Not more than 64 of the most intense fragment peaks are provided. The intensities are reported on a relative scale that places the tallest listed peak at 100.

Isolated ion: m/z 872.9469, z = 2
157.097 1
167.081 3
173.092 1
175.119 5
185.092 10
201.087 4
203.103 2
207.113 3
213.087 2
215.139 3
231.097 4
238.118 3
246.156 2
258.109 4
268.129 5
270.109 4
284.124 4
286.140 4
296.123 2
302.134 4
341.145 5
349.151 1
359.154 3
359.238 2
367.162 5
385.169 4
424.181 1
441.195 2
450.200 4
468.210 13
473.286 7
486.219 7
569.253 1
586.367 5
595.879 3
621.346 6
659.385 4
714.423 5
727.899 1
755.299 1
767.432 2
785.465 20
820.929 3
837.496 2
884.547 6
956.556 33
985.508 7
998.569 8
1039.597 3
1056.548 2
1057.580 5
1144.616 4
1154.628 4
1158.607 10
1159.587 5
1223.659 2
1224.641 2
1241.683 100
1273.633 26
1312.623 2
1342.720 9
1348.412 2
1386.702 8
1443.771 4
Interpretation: EATTTPSTPSLGQVLSR
ID confidence: probable, 90%
Mods: none | Formula: C73H125N21O28 | Explained intensity: 54% | Bonds covered: 9 of 16 | Source protein: Digeranylgeranylglyceryl phosphate synthase (SMACR_08693, A0A8S8ZIZ4) | Taxon: Sordaria macrospora | Observed mass: 1743.879 Da | Stretches of unproven order: E1-A2, P9-L11, G12-S16
Explained peaks: 1241.683 [y12] | 956.556 [y9] | 185.092 [int PS] | 1342.720 [y13] | 486.219 [b5-H2O] | 621.346 [y12++] | 175.119 [y1] | 1057.580 [y10] | 268.129 [int TPS-H2O] | 302.134 [b3] | 286.140 [int TPS] | 659.385 [y6] | 1443.771 [y14] | 1144.616 [y11] | 284.124 [b3-H2O] | 201.087 [b2] | 385.169 [b4-H2O] | 167.081 [int PS-H2O] | 1039.597 [y10-H2O] | 1223.659 [y12-H2O] | 203.103 [int TT] | 1224.641 [y12-NH3] | 173.092 [a2] | 157.097 [int PS-CO]

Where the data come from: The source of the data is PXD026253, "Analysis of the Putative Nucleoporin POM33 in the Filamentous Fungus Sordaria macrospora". organism=Sordaria macrospora. Mycelium grown 3 d in liquid BMM; anti-TagRFP-T immunoprecipitation on Protein G Dynabeads; SDS-PAGE, lanes cut into 4 pieces, tryptic in-gel digestion, C18 StageTips; nanoLC C18 94 min gradient, Q Exactive HF, top10 HCD DDA; MaxQuant LFQ. Conditions of this sample: material: mycelium; medium: biomalt maize medium (BMM), liquid; time: 3 days growth; extract: anti-TagRFP-T pulldown, in-gel tryptic digest. Cleavage enzyme: trypsin. Instrument for these spectra: Q Exactive HF. Note that fragments of known charge are reported as if singly charged.